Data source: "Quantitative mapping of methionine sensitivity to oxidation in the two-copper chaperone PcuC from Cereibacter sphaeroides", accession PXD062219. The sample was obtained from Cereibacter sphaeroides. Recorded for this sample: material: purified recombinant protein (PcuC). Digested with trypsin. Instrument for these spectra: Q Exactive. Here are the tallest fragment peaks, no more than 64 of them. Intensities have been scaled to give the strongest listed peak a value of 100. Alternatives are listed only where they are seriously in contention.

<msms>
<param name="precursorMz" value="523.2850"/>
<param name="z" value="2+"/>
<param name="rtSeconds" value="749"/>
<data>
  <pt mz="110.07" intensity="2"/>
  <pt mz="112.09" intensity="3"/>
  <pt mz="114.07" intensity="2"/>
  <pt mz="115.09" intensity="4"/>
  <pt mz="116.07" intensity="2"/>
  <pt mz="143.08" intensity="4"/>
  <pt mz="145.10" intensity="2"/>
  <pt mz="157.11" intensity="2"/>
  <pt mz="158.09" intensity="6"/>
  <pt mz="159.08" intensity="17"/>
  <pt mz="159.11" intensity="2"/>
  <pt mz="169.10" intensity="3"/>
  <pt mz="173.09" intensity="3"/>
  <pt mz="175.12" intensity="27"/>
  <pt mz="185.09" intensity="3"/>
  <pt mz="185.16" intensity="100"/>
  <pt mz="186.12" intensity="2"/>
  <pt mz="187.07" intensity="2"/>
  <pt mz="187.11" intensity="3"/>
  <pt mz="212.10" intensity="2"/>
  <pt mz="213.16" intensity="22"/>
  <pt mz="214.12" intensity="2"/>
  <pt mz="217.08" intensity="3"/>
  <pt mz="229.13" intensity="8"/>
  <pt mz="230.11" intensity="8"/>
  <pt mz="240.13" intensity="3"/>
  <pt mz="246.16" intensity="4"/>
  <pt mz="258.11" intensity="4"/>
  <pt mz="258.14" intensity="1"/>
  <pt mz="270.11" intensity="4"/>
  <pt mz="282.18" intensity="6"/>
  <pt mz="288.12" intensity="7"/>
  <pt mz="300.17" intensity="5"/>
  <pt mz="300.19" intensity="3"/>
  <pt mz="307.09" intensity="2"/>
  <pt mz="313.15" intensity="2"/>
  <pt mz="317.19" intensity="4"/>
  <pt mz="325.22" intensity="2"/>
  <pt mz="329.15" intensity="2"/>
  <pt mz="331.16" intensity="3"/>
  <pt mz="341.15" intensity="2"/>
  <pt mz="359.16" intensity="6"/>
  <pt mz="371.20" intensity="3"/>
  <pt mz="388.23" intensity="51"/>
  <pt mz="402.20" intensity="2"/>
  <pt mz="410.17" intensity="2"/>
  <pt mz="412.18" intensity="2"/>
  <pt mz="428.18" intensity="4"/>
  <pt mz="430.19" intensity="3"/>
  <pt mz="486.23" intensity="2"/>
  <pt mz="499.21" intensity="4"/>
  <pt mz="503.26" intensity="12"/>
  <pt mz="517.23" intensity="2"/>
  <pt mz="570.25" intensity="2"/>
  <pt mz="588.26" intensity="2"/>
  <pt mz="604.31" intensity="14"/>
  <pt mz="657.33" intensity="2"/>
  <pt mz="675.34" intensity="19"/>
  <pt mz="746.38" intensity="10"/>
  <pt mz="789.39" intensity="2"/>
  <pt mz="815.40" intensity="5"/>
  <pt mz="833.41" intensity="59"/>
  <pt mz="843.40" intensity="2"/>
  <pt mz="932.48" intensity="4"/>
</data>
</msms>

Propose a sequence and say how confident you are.
LVSAATDAAAR
Confidence: confident, 99%

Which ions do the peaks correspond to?
imm(R-17) 112.09, internal AA-28 115.09, internal AA 143.08, internal AT-28 145.10, y1-18 157.11, y1-17 158.09, internal SA 159.08, internal VS-28 159.11, internal VS-18 169.10, internal AT 173.09, y1 175.12, a2 185.16, internal DA 187.07, internal VS 187.11, internal SAA-18 212.10, b2 213.16, internal AAA 214.12, internal TD 217.08, y2-17 229.13, internal SAA 230.11, internal VSA-18 240.13, y2 246.16, internal DAA 258.11, internal VSA 258.14, internal ATD-18 270.11, b3-18 282.18, internal ATD 288.12, y3-17 300.17, b3 300.19, y3 317.19, internal DAAA 329.15, internal SAAT 331.16, internal AATD 359.16, y4-17 371.20, y4 388.23, y5-17 486.23, y5 503.26, y6 604.31, y7-18 657.33, y7 675.34, y8 746.38, y9-18 815.40, y9 833.41, y10 932.48